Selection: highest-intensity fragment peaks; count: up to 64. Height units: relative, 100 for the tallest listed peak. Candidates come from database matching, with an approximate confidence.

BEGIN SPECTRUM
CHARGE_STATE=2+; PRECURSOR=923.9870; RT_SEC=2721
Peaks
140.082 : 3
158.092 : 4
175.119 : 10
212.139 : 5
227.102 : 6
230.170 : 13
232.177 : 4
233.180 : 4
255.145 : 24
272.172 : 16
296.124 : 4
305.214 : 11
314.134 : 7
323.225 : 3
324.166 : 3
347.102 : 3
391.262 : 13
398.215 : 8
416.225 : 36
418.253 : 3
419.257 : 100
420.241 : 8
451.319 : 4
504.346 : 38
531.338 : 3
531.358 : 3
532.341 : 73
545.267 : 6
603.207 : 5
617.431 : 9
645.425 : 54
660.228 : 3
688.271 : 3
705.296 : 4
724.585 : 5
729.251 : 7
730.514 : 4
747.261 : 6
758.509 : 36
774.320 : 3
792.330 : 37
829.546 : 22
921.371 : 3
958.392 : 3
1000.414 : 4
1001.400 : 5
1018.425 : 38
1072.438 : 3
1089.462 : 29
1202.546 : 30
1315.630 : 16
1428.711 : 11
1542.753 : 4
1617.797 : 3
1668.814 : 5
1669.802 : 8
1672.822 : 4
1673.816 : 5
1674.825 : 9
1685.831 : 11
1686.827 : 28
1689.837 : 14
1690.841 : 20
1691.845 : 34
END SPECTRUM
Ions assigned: y1-NH3 (158.092); y1 (175.119); int(PE) (227.102); y2-NH3 (255.145); y2 (272.172); int(PES-H2O) (296.124); intact tag (305.214); int(PES) (314.134); int(C(cam)EG) (347.102); a1 (391.262); y4-H2O (398.215); y4 (416.225); b1 (419.257); a2 (504.346); b2 (532.341); y5 (545.267); int(PESC(cam)E) (603.207); a3 (617.431); b3 (645.425); int(PESC(cam)EG) (660.228); y6-NH3 (688.271); y6 (705.296); a4 (730.514); b4 (758.509); y7-H2O (774.320); y7 (792.330); b5 (829.546); y8 (921.371); y9-H2O (1000.414); y9-NH3 (1001.400); y9 (1018.425); y10-NH3 (1072.438); y10 (1089.462); y11 (1202.546); y12 (1315.630); y13 (1428.711)
Possible sequences:
#1 (tmtpro)-NIILAPESC(cam)EGSPR	99%
Chemical formula: C72[13C]7H132N20[15N]2O26S; Theoretical neutral mass: 1845.9579 Da; Mass error: +0.8 ppm; Explained intensity: 75%; Cleavages seen: 12 of 13; Species: Rattus norvegicus; Order not shown by the fragments: G11-S12

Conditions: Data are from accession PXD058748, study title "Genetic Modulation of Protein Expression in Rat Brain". Material from Rattus norvegicus was analysed. Sample details: material: whole brain. The digestion used trypsin. Which instrument and fragmentation? Orbitrap Fusion and HCD.